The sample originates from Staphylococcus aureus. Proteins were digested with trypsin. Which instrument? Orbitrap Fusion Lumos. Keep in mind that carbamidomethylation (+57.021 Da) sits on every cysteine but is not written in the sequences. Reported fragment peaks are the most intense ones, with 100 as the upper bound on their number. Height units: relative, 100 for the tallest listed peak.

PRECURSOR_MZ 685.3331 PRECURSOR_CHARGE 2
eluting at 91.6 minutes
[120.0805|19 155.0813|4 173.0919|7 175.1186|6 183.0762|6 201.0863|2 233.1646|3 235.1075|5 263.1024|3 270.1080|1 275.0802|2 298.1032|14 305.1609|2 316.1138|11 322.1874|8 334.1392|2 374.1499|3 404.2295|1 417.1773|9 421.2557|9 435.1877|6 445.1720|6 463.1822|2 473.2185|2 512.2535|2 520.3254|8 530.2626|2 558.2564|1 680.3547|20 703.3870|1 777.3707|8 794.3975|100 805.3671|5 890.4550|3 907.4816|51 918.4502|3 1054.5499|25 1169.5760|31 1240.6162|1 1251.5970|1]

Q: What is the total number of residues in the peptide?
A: Residues: 11.

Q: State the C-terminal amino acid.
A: Arginine, written R.

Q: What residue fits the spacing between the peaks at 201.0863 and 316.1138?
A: Measured gap 115.0275 versus residue mass 115.0269: a match to aspartate (D).

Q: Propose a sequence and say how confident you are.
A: EADFINCVVFR
Assignment confidence: very strong
Alternatives: none found

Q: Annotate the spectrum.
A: 120.0805 = imm(F); 173.0919 = a2; 175.1186 = y1; 183.0762 = b2-H2O; 201.0863 = b2; 235.1075 = internal DF-CO; 263.1024 = internal DF; 275.0802 = internal NC; 298.1032 = b3-H2O; 305.1609 = y2-NH3; 316.1138 = b3; 322.1874 = y2; 334.1392 = internal ADF; 374.1499 = internal NCV; 404.2295 = y3-NH3; 421.2557 = y3; 435.1877 = a4; 445.1720 = b4-H2O; 463.1822 = b4; 473.2185 = internal NCVV; 520.3254 = y4; 558.2564 = b5-H2O; 680.3547 = y5; 777.3707 = y6-NH3; 794.3975 = y6; 890.4550 = y7-NH3; 907.4816 = y7; 1054.5499 = y8; 1169.5760 = y9; 1240.6162 = y10

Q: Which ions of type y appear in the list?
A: y1, y2, y3, y4, y5, y6, y7, y8, y9 and y10.

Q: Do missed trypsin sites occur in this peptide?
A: No site was missed.

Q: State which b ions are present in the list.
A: b2, b3 and b4.

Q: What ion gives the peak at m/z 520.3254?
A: Ion y4 is the peak at m/z 520.3254: the last 4 residues (VVFR), charge 1+.